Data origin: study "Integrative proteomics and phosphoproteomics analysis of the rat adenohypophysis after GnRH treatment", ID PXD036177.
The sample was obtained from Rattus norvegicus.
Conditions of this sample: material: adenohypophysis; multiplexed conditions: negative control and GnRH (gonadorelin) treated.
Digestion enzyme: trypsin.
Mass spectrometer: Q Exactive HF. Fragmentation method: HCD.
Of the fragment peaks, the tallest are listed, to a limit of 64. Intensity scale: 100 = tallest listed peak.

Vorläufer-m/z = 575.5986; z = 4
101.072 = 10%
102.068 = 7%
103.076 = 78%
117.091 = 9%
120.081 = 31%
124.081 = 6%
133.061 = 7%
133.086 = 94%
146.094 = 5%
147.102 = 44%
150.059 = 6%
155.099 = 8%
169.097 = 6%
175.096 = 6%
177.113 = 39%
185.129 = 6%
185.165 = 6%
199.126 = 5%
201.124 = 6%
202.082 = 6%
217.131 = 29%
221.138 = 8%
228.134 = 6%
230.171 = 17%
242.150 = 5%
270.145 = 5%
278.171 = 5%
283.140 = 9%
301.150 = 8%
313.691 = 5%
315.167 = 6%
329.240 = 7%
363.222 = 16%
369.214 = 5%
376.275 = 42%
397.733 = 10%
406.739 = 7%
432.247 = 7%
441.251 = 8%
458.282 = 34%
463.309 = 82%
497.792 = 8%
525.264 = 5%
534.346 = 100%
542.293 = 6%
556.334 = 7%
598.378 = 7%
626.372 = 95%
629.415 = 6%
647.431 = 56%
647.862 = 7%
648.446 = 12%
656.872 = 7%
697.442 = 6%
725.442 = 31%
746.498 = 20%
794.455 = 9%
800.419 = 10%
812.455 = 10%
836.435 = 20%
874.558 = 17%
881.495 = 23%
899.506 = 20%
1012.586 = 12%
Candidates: {"[+229.1629]-VEPAVSSIVNSIQVLASK[+229.1629]": "99%"}
Modified residues: a TMT 6/10/11-plex tag on the N-terminus and a TMT 6/10/11-plex tag on K18
Theoretical neutral mass: 2298.3564 Da
Mass error: +3.8 ppm
Backbone bonds with an ion: 12 of 17
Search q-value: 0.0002
Observed mass: 2298.365 Da
Identified fragments:
m/z 376.275: y1+
m/z 463.309: y2+
m/z 534.346: y3+
m/z 647.431: y4+
m/z 746.498: y5+
m/z 874.558: y6+
m/z 329.240: b1+
m/z 458.282: b2+
m/z 626.372: b4+
m/z 725.442: b5+
m/z 899.506: b7+
m/z 1012.586: b8+
m/z 629.415: y4-H2O+
m/z 794.455: b6-H2O+
m/z 881.495: b7-H2O+
m/z 598.378: a4+
m/z 697.442: a5+
m/z 169.097: internal PA
m/z 185.129: internal LA
m/z 201.124: internal SI
m/z 202.082: internal NS
m/z 228.134: internal QV
m/z 242.150: internal IQ
m/z 283.140: internal VNS-H2O
m/z 301.150: internal VNS
m/z 315.167: internal NSI
m/z 101.072: immonium Q
m/z 230.171: whole tag